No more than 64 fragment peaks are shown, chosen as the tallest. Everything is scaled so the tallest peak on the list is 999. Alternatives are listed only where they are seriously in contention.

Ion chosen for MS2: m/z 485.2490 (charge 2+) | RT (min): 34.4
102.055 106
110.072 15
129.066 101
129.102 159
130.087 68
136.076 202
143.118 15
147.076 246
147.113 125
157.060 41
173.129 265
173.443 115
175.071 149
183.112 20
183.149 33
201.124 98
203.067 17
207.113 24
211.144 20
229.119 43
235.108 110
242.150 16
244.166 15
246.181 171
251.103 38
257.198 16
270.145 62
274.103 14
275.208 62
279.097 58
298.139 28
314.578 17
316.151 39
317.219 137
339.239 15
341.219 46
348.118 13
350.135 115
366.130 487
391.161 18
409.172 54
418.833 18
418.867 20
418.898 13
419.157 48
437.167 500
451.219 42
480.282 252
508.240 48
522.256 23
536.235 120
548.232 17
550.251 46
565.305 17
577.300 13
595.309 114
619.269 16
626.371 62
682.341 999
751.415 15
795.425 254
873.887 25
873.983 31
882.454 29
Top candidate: SSISDYAVK
Match probability: 99%
Not ruled out: -
Modifications: none; Precursor mass error: +2.0 ppm; Explained intensity: 79%; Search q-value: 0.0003; Residues the ladder does not order: none
Interpreted peaks:
102.055 106 n/a
110.072 15 n/a
129.066 101 n/a
129.102 159 y1-18
130.087 68 y1-17
136.076 202 immonium Y
143.118 15 n/a
147.076 246 a2
147.113 125 y1
157.060 41 b2-18
173.129 265 int(SI-28)
173.443 115 n/a
175.071 149 b2
183.112 20 int(SI-18)
183.149 33 n/a
201.124 98 int(SI)
203.067 17 int(SD)
207.113 24 int(YA-28)
211.144 20 n/a
229.119 43 n/a
235.108 110 int(YA)
242.150 16 n/a
244.166 15 n/a
246.181 171 y2
251.103 38 int(DY-28)
257.198 16 n/a
270.145 62 b3-18
274.103 14 n/a
275.208 62 n/a
279.097 58 int(DY)
298.139 28 int(ISD-18)
314.578 17 n/a
316.151 39 int(ISD)
317.219 137 y3
339.239 15 n/a
341.219 46 n/a
348.118 13 int(SDY-18)
350.135 115 int(DYA)
366.130 487 int(SDY)
391.161 18 n/a
409.172 54 n/a
418.833 18 n/a
418.867 20 n/a
418.898 13 n/a
419.157 48 n/a
437.167 500 int(SDYA)
451.219 42 n/a
480.282 252 y4
508.240 48 n/a
522.256 23 n/a
536.235 120 n/a
548.232 17 n/a
550.251 46 n/a
565.305 17 n/a
577.300 13 y5-18
595.309 114 y5
619.269 16 n/a
626.371 62 n/a
682.341 999 y6
751.415 15 n/a
795.425 254 y7
873.887 25 n/a
873.983 31 n/a
882.454 29 y8

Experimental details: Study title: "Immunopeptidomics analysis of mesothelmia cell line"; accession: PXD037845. The sample was sourced from Homo sapiens. These are peptides measured without any protease digest. Run on Orbitrap Fusion.